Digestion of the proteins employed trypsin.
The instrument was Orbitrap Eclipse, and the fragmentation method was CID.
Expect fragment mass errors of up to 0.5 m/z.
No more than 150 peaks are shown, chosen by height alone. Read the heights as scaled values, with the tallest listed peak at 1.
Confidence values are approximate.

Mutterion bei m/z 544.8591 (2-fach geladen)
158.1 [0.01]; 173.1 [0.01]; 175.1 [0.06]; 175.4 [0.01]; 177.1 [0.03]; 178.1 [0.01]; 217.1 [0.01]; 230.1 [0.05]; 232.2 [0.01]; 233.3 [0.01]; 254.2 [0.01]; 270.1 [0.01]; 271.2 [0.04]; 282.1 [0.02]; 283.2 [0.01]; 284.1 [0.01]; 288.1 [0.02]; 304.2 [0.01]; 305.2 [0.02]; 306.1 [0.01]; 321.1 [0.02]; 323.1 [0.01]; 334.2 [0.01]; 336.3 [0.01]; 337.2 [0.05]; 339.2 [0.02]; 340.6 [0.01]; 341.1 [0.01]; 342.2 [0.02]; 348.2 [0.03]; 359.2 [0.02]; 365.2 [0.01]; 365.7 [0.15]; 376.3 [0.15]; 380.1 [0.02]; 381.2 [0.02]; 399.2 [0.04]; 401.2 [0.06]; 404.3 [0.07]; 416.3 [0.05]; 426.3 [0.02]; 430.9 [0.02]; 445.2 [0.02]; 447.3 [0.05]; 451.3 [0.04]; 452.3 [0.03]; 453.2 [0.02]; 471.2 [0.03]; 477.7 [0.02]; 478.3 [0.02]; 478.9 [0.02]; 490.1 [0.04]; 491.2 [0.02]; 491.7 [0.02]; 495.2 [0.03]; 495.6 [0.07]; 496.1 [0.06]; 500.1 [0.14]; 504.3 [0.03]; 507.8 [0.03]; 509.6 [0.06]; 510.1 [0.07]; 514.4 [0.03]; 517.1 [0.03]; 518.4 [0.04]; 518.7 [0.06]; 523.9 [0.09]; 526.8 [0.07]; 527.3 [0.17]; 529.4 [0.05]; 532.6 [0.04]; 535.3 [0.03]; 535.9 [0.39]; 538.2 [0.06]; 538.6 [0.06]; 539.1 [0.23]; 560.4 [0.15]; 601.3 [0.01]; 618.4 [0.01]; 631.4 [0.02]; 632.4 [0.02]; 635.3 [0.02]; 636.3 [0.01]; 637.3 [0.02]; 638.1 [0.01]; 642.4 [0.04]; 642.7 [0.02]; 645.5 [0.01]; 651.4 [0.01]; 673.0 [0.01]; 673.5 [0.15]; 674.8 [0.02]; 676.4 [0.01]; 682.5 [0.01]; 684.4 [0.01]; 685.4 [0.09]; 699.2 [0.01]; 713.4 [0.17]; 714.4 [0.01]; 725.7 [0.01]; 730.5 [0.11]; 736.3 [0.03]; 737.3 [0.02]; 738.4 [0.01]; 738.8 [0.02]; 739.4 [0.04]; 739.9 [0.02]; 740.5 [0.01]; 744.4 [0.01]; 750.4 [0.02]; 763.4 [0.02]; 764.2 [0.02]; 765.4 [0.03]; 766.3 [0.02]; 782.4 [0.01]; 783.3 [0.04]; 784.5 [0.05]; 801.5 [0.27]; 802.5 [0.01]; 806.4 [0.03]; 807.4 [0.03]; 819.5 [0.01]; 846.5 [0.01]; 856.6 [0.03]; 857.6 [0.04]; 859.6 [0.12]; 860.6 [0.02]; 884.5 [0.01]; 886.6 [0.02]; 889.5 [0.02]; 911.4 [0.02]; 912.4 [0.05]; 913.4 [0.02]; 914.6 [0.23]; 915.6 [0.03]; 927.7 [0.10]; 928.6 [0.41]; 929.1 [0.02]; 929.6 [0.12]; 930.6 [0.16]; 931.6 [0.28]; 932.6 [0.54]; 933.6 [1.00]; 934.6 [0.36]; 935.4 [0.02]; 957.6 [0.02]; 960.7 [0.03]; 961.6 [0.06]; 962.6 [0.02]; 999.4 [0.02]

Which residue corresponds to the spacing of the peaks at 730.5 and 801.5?
It works out to 71.0, which fits alanine (A) (residue mass 71.0).

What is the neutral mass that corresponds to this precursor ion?
1087.704 Da, from (m/z − 1.00728) × 2.

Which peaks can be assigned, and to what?
175.1: y1
416.3: y4
529.4: y5
642.4: y6
713.4: y7
376.3: b1
447.3: b2
560.4: b3
673.5: b4
730.5: b5
801.5: b6
914.6: b7
271.2: y2-NH3
399.2: y4-NH3
348.2: a1
886.6: a7
535.9: precursor-H2O(2+)
714.4: y7+i
802.5: b6+i
915.6: b7+i

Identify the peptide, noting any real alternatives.
(+304.21)-AALIGALR [almost certain, 99%]

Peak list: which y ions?
y1, y4, y5, y6 and y7.